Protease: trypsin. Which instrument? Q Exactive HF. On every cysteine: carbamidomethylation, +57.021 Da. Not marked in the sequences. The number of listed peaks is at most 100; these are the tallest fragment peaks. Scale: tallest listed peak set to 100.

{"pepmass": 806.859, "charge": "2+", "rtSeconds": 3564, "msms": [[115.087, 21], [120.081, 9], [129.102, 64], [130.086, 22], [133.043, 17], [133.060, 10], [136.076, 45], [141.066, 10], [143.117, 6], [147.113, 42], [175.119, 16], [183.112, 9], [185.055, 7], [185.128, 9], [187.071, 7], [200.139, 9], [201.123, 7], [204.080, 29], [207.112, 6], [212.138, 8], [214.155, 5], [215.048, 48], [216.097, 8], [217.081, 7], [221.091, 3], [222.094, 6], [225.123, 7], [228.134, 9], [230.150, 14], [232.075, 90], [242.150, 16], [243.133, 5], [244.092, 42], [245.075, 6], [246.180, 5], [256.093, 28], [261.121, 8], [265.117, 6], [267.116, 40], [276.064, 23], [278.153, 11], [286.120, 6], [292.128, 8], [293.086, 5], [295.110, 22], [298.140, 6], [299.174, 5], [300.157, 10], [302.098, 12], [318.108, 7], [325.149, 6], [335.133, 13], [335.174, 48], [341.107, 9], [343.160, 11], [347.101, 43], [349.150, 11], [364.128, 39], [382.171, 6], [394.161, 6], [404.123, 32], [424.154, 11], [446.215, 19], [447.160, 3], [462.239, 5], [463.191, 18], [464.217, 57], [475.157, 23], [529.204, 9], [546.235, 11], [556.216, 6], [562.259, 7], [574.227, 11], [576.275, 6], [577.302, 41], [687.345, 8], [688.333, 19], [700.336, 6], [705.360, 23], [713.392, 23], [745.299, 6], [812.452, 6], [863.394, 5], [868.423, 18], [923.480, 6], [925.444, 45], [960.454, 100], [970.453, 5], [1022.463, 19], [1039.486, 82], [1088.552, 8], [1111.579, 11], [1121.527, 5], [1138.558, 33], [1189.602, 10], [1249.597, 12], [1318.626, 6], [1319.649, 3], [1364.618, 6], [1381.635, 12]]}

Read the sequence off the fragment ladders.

Precursor m/z = 806.859, charge = 2+, neutral mass = 1611.703 Da.

Here is the y series, read from the C-terminus and starting from water plus a proton (19.018):
y1 147.113: +128.095 = K
y2 278.153: +131.040 = M
y3 335.174: +57.021 = G
y4 464.217: +129.043 = E
y5 577.302: +113.085 = L/I
y6 705.360: +128.058 = Q
y7 868.423: +163.063 = Y
y8 925.444: +57.021 = G
y9 1039.486: +114.042 = N
y10 1138.558: +99.072 = V
y12 1381.635: +243.077 = possibly D + Q, or E + N (order not shown)
The gap from the last y ion to the whole peptide (MH+) is 231.08, which corresponds to possibly A + C(+57.02) (order not shown)

For the b series, read from the N-terminus and start from a proton (1.007):
b2 232.075: +231.068 = possibly A + C(+57.02) (order not shown)
b3 347.101: +115.026 = D
b4 475.157: +128.056 = Q
b5 574.227: +99.070 = V
b7 745.299: +171.072 = possibly G + N (order not shown)

Sequence with mass gaps: [231.068]DQVNGYQLEGMK. Each L may be isoleucine.

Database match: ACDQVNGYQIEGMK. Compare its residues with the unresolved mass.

AC[Carbamidomethyl] accounts for the 231.068 gap (calc. 231.068).
Total: 1611.702 Da calculated, 1611.703 Da from the precursor.

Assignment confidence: secure, 99%
Fragment ions: {"129.102": "y1-H2O", "130.086": "y1-NH3", "133.043": "immonium C(cam)", "136.076": "immonium Y", "147.113": "y1", "187.071": "internal EG", "200.139": "internal QV-CO", "204.080": "a2", "214.155": "internal QI-CO", "216.097": "internal DQ-CO", "221.091": "internal GY", "225.123": "internal IE-H2O", "228.134": "internal QV", "232.075": "b2", "242.150": "internal QI", "243.133": "internal IE", "244.092": "internal DQ", "276.064": "internal CD", "278.153": "y2", "292.128": "internal YQ", "300.157": "internal IEG", "335.133": "internal NGY", "335.174": "y3", "343.160": "internal DQV", "347.101": "b3", "349.150": "internal GYQ", "404.123": "internal CDQ", "463.191": "internal NGYQ", "464.217": "y4", "475.157": "b4", "546.235": "a5", "556.216": "b5-H2O", "574.227": "b5", "577.302": "y5", "687.345": "y6-H2O", "688.333": "y6-NH3", "705.360": "y6", "745.299": "b7", "868.423": "y7", "925.444": "y8", "1022.463": "y9-NH3", "1039.486": "y9", "1121.527": "y10-NH3", "1138.558": "y10", "1249.597": "y11-NH3", "1364.618": "y12-NH3", "1381.635": "y12"}